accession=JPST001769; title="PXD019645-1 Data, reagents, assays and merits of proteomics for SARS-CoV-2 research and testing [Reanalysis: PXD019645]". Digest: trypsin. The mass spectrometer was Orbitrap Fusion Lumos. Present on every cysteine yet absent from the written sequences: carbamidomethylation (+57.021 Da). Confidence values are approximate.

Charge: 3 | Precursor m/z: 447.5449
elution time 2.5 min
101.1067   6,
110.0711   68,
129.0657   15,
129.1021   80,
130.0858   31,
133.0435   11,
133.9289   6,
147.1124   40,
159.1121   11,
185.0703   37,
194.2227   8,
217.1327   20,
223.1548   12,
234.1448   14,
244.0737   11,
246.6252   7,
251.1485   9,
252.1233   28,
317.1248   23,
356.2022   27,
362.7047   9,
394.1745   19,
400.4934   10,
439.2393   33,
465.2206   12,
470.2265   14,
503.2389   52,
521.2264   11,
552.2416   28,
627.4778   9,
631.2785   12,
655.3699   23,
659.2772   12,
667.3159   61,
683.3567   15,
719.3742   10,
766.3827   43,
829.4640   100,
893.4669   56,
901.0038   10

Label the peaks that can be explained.
y1-H2O at 129.1021; Imm-H at 110.0711; y1 at 147.1124; y1-NH3 at 130.0858; y5 at 552.2416; y3 at 394.1745; y2 at 234.1448; y8(2+) at 470.2265; b5-NH3 at 659.2772; b4-H2O at 521.2264; Imm-C(cam) at 133.0435; Imm-K at 101.1067

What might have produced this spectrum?
QCLHHISACSK, secure

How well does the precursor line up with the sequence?
Against the calculated m/z of 447.5448, the error is +0.3 ppm.

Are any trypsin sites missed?
No.

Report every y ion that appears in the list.
y1, y2, y3, y5 and y8.